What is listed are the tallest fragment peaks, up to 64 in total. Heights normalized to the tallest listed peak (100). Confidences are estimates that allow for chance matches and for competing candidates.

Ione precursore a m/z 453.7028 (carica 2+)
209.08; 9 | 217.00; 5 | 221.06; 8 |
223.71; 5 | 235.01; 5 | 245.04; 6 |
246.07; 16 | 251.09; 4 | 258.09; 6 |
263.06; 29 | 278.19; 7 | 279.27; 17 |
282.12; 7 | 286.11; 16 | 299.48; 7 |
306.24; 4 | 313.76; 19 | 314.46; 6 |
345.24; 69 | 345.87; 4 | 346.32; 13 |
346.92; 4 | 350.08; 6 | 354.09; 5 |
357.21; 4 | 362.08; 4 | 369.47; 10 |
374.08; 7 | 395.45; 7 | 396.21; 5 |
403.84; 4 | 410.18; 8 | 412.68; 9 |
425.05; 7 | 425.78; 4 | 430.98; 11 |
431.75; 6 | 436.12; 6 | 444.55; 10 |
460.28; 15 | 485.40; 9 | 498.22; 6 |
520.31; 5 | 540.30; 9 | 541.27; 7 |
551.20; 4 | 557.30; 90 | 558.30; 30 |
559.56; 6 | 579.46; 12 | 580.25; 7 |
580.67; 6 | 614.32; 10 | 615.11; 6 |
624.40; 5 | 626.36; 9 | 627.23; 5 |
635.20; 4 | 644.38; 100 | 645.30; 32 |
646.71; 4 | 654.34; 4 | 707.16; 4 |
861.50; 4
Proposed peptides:
* DM[Oxidation]SPDGLR (near certain, 99%)
Modifications: oxidation on M2
Calculated mass: 905.3913 Da
Bonds covered: 4 of 7
Protein: Vacuolar protein sorting-associated protein 36 (VPS36, Q9FF81)
Taxon: Arabidopsis thaliana
Order taken from the database: D1-M2, G6-R8
Annotation:
| m/z | ion |
|---|---|
| 235.01 | a(2)+ |
| 245.04 | b(2)-H2O+ |
| 246.07 | b(2)-NH3+ |
| 263.06 | b(2)+ |
| 279.27 | y(5)++ |
| 313.76 | y(6)-H2O++ |
| 345.24 | y(3)+ |
| 350.08 | b(3)+ |
| 444.55 | precursor-H2O++ |
| 460.28 | y(4)+ |
| 540.30 | y(5)-NH3+ |
| 557.30 | y(5)+ |
| 558.30 | y(5)+ isotope |
| 626.36 | y(6)-H2O+ |
| 644.38 | y(6)+ |
| 645.30 | y(6)+ isotope |

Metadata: Organism: Arabidopsis thaliana. Conditions of this sample: genotype: DCS6 overexpression (YFP tag); treatment: immunoprecipitation bait DCS6 (YFP tag). Enzyme: trypsin. Note that the data were acquired on Orbitrap Fusion with HCD fragmentation. Expect fragment mass errors of up to 0.5 m/z.